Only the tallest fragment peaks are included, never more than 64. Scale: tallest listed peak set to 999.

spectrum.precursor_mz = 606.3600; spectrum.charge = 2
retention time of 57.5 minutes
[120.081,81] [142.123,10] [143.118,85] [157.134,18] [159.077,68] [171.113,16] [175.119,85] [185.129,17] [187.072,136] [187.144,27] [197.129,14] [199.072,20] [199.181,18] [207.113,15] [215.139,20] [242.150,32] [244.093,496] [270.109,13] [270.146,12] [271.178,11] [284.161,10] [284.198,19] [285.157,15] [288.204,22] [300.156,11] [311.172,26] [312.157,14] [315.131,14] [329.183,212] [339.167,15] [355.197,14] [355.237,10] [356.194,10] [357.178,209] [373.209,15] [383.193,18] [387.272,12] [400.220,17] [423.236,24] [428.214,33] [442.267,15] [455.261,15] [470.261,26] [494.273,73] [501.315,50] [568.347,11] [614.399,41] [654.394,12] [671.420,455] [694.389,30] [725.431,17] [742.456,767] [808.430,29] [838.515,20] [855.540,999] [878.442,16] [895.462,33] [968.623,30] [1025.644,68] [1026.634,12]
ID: DAGIIAGINVLR (very high)
Mods: none; Calculated mass: 1210.7034 Da; Error: +1.7 ppm; Explained intensity: 86%; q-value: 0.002; Precursor neutral mass: 1210.705 Da
Matched peaks: 143.118 [int. GI-CO]; 157.134 [int. IA-CO]; 159.077 [a2]; 171.113 [int. GI]; 175.119 [y1]; 185.129 [int. IA]; 187.072 [b2]; 242.150 [int. AGI]; 244.093 [b3]; 271.178 [y2-NH3]; 284.198 [int. GII]; 285.157 [int. GIN]; 288.204 [y2]; 329.183 [a4]; 339.167 [b4-H2O]; 355.237 [int. AGII]; 356.194 [int. AGIN]; 357.178 [b4]; 387.272 [y3]; 442.267 [a5]; 470.261 [b5]; 501.315 [y4]; 614.399 [y5]; 654.394 [y6-NH3]; 671.420 [y6]; 725.431 [y7-NH3]; 742.456 [y7]; 838.515 [y8-NH3]; 855.540 [y8]; 968.623 [y9]; 1025.644 [y10]

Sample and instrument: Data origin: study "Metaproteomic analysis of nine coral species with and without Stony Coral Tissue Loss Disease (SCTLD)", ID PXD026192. Experimental condition: organism: Dichocoenia stokesii; material: coral nubbin (tissue with skeleton). Cleaved with trypsin. The instrument was Orbitrap Fusion Lumos.